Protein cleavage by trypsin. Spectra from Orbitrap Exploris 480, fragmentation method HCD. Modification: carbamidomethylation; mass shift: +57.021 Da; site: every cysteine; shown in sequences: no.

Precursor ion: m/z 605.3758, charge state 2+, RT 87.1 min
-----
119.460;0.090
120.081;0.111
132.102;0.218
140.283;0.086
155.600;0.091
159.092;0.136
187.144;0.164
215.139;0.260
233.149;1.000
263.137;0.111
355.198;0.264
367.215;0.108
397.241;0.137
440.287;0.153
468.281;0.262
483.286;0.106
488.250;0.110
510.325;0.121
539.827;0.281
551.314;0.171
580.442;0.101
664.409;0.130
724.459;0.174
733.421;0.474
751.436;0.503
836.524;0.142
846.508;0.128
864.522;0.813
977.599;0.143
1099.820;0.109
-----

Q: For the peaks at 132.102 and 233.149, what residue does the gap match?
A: The step is 101.047; threonine (T) has residue mass 101.048 and matches it.

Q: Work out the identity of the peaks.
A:
ion	m/z
y1	132.10
y2	233.15
b4	355.20
b5	468.28
b7	664.41
b8	751.44
b9	864.52
b10	977.60
y2-H2O	215.14
y7-H2O	724.46
b8-H2O	733.42
b9-H2O	846.51
a5	440.29
a9	836.52
int. PVSLL	510.33

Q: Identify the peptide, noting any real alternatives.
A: LPSGLPVSLLTL, 0.99

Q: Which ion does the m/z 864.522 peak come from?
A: m/z 864.522 is identified as b9, representing the first 9 residues (LPSGLPVSL), charge 1+.

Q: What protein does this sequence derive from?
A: Lumican (LUM, P51884), residues 199 to 210.